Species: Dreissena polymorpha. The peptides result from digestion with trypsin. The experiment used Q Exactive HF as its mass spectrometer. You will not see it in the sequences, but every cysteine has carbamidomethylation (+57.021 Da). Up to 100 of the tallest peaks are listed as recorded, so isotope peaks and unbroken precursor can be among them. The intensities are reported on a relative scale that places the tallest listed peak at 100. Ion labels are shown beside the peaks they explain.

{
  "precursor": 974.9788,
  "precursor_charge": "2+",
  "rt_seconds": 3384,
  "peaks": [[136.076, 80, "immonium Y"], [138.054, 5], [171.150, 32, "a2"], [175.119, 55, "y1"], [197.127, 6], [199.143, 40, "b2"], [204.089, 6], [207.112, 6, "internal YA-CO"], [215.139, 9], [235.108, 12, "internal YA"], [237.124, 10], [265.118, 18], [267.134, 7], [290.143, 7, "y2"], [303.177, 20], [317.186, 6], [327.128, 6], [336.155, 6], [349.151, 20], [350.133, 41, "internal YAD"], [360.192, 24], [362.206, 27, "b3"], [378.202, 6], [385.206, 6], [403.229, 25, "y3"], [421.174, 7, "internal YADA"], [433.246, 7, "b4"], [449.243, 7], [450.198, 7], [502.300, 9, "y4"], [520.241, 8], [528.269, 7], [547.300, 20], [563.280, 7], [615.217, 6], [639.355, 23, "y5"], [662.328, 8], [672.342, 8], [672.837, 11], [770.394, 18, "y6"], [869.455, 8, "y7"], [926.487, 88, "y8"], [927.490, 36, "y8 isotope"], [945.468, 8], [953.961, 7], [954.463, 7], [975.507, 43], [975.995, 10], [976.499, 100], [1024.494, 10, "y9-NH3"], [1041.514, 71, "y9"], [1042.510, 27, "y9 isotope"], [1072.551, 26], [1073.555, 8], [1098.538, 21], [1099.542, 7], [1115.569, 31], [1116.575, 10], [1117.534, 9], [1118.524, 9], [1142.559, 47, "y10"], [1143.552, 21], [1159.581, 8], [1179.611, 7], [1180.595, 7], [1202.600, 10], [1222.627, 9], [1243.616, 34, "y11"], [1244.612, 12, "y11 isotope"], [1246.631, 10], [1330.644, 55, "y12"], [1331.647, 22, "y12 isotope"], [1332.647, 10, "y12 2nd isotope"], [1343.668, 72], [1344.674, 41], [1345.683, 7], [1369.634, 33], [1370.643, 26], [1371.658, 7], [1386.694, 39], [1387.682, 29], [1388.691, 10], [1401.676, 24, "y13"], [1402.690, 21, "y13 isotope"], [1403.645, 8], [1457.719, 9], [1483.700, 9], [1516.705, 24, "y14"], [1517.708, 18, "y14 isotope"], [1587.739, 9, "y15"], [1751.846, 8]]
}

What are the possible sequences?
1) VVYADASTTN[Deamidated]GVMHVIDR, high, 99%

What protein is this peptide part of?
FAS1 domain-containing protein (DPMN_120420, A0A9D4GN94), residues 290 to 307.